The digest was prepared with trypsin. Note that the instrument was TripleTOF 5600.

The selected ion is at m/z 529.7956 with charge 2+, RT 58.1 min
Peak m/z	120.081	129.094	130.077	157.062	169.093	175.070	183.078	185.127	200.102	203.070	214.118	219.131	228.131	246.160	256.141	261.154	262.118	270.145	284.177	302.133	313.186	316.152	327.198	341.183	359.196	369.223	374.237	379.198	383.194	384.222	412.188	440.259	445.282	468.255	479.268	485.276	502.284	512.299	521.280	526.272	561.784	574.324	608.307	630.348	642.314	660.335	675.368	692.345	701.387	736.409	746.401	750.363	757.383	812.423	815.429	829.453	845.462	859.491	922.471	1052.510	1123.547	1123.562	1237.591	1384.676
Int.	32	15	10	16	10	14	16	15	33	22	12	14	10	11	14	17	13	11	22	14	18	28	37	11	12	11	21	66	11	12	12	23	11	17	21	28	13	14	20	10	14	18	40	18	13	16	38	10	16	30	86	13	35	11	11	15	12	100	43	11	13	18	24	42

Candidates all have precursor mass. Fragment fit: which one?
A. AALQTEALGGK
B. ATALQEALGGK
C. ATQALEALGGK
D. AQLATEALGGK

AQLATEALGGK, option D.

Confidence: very strong
Fragment ions:
ion	m/z
y3	261.154
y4	374.237
y5	445.282
y6	574.324
y7	675.368
y8	746.401
y9	859.491
b2	200.102
b3	313.186
b4	384.222
b5	485.276
b2-NH3	183.078
precursor-NH3++	521.280
internal LGG	228.131
internal ATE	302.133